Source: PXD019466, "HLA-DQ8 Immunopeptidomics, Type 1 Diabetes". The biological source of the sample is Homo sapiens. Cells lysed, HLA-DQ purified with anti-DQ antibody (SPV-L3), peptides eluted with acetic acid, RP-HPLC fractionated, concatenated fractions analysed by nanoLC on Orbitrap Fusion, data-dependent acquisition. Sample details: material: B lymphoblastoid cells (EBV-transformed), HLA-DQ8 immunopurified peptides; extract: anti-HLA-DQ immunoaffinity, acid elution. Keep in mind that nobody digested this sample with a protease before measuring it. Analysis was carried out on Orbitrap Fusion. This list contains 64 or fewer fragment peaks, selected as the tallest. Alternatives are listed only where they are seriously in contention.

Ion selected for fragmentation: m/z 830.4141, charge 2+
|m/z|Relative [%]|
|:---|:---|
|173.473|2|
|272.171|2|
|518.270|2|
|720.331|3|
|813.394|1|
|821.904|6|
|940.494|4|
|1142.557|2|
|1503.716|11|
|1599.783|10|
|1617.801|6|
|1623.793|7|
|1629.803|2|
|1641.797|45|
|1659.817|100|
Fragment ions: y2 +PR 272.171 | y9 940.494 | y11 +SD 1142.557 | b4 518.270 | b6 +SD 720.331 | precursor-NH3++ 821.904 | precursor 1659.817
Best hit: VRFDSDAASPRGEPR
Confidence in the match: 60%
Alternative assignments: anything else (confidence 40%)
Measured neutral mass: 1658.814 Da